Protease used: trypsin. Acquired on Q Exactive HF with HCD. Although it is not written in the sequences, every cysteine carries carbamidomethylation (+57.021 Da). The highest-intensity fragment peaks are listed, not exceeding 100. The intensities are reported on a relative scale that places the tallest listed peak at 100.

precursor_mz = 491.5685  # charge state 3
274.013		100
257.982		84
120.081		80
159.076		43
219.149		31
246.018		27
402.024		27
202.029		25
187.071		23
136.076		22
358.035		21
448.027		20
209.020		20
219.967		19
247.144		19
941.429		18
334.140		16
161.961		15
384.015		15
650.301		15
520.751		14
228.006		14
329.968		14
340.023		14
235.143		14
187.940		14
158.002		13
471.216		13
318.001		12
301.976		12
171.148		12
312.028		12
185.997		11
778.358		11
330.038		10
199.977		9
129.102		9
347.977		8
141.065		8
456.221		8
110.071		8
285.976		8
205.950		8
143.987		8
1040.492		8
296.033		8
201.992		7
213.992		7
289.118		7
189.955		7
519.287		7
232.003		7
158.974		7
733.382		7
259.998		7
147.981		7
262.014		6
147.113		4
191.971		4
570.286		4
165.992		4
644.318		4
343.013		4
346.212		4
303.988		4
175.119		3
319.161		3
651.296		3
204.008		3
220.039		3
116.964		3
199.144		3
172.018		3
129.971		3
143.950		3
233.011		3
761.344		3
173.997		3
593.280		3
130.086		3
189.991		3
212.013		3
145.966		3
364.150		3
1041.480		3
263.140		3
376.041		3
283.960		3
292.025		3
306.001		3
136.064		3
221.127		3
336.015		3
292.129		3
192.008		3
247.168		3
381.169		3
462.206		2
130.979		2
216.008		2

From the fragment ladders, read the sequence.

Precursor at m/z 491.5685 and 3+, hence neutral mass 1471.684 Da.

The y-ion series, read from the C-terminus, with a start of 19.018 (water plus a proton):
y1 147.113: +128.095 = K
y3 319.161: +172.048 = maybe D + G; order not shown
y4 456.221: +137.060 = H
y5 593.280: +137.059 = H
y6 650.301: +57.021 = G
y7 778.358: +128.057 = Q
y8 941.429: +163.071 = Y
y9 1040.492: +99.063 = V
Last y ion to whole peptide (MH+): 432.20 = unidentified residues

Beginning at a proton (1.007), read the b ions from the N-terminus:
b ion 187.071: +186.064 = maybe W, or A + D, or E + G; order not shown
b ion 334.140: +147.069 = F

Joining the ladders at b 334.140 and y 1040.492: 99.07 = V

The steps fix <gap 186.064>FVVYQGHH<gap 172.048>K, where a mass stands for residues that they leave open.

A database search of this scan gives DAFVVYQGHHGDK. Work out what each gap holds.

186.064 Da is DA, whose residues add up to 186.064.
172.048 Da is GD, whose residues add up to 172.048.
Calculated mass 1471.684 Da; observed 1471.684 Da.

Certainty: confident, 99%
Assignments:
147.113  y1
319.161  y3
456.221  y4
593.280  y5
650.301  y6
778.358  y7
941.429  y8
471.216  y8 2+
1040.492  y9
520.751  y9 2+
570.286  y10 2+
187.071  b2
334.140  b3
129.102  y1-H2O
130.086  y1-NH3
381.169  y7-NH3 2+
462.206  y8-H2O 2+
159.076  a2
346.212  FVV internal
110.071  immonium H
120.081  immonium F
136.076  immonium Y